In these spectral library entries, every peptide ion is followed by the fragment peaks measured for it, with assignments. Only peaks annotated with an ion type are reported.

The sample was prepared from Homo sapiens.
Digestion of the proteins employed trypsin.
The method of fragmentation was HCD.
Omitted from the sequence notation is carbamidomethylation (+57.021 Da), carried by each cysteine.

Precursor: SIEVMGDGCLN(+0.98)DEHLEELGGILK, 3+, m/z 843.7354
    (129.103,3) "y_1-H2O"
    (130.087,2) "y_1-NH3"
    (147.113,4) "y_1"
    (173.129,100) "a_2"
    (183.113,9) "b_2-H2O"
    (201.124,68) "b_2"
    (211.109,4) "internal EV-H2O"
    (229.119,10) "internal EV"
    (243.135,3) "internal IE"
    (260.197,7) "y_2"
    (304.097,6) "internal MGD"
    (312.156,5) "b_3-H2O"
    (330.167,67) "b_3"
    (401.241,9) "a_4"
    (411.227,9) "b_4-H2O"
    (429.235,40) "b_4"
    (430.305,3) "y_4"
    (487.325,9) "y_5"
    (542.266,7) "b_5-H2O"
    (560.277,7) "b_5"
    (599.292,2) "b_6-H2O"
    (600.409,9) "y_6"
    (676.864,2) "y_12++"
    (729.453,6) "y_7"
    (734.368,3) "y_13++"
    (858.498,7) "y_8"
    (870.936,3) "y_15++"
    (899.441,18) "y_16++"
    (956.954,7) "y_17++"
    (957.455,10) "y_17++ isotope"
    (971.577,5) "y_9"
    (976.458,3) "y_18-H2O++"
    (976.962,4) "y_18-H2O++ isotope"
    (985.466,47) "y_18++"
    (1041.988,2) "y_19-H2O++"
    (1050.987,35) "y_19++"
    (1092.015,2) "y_20-NH3++"
    (1100.520,12) "y_20++"
    (1101.018,20) "y_20++ isotope"
    (1108.639,6) "y_10"
    (1156.035,3) "y_21-H2O++"
    (1156.534,5) "y_21-NH3++"
    (1165.042,11) "y_21++"
    (1237.693,4) "y_11"
    (1352.721,2) "y_12"
ID confidence: very strong